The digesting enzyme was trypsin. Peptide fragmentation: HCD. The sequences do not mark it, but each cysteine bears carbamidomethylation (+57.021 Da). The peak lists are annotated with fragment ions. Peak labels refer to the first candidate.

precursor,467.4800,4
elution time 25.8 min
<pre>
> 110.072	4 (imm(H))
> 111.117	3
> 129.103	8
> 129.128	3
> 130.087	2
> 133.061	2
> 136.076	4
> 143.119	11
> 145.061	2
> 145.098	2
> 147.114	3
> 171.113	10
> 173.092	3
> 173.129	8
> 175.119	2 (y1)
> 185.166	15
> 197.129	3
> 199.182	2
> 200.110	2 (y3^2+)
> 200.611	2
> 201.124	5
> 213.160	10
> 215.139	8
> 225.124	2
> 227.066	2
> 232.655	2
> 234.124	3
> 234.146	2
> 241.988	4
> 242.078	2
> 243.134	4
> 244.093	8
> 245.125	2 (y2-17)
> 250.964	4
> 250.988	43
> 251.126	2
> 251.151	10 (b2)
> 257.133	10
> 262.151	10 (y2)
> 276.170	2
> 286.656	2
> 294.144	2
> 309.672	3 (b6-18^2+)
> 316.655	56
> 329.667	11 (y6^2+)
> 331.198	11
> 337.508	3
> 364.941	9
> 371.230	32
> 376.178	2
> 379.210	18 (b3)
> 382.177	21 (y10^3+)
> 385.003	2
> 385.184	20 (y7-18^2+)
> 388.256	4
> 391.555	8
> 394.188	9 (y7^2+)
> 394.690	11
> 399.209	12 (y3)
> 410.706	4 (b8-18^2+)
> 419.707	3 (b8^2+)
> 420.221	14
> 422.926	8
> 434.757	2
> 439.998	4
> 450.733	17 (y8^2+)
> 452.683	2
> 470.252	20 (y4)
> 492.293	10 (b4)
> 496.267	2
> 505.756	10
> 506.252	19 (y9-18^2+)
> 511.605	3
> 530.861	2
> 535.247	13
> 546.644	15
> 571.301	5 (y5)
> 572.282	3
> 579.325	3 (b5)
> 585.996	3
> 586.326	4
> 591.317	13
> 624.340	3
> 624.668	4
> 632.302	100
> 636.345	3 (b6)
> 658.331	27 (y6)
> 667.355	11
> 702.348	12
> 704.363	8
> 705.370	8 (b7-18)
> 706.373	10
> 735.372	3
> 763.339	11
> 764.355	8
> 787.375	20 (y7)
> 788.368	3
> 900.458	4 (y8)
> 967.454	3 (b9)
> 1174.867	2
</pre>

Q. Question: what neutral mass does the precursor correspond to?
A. Taking the proton mass 1.00728 off the m/z and then multiplying by 4 gives 1865.891 Da.

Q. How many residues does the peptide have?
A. Length: 17 residues.

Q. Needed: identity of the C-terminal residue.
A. Residue: arginine (R).

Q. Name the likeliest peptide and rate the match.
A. LHQLSGSDQ(deam)LESTAHSR - 0.90 or LHQLSGSDQLESTAHSR isolated at M+1 - 0.10

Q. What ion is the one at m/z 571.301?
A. m/z 571.301: y5, the last 5 residues (TAHSR), charge 1+.